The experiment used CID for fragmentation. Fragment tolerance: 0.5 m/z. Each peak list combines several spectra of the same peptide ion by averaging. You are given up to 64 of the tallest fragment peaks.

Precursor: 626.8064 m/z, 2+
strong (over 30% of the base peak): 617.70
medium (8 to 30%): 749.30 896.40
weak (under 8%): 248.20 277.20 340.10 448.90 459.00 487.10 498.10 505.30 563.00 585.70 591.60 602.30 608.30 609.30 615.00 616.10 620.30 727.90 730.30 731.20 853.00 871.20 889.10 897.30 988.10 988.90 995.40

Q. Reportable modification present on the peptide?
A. Modifications to report: none.

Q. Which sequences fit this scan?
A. QEVFEDSAVTK (prob. 0.99)

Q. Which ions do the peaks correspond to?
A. 248.20 [y2], 505.30 [y5], 620.30 [y6], 749.30 [y7], 896.40 [y8], 448.90 [y8++], 995.40 [y9], 602.30 [y6-H2O], 340.10 [b3-NH3], 487.10 [b4-NH3], 730.30 [b6-H2O], 617.70 [precursor-H2O++], 897.30 [y8 13C]

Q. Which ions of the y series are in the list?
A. y2, y5, y6, y7, y8 and y9.

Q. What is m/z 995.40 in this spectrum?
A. It is y9 at m/z 995.40: the last 9 residues (VFEDSAVTK), charge 1+.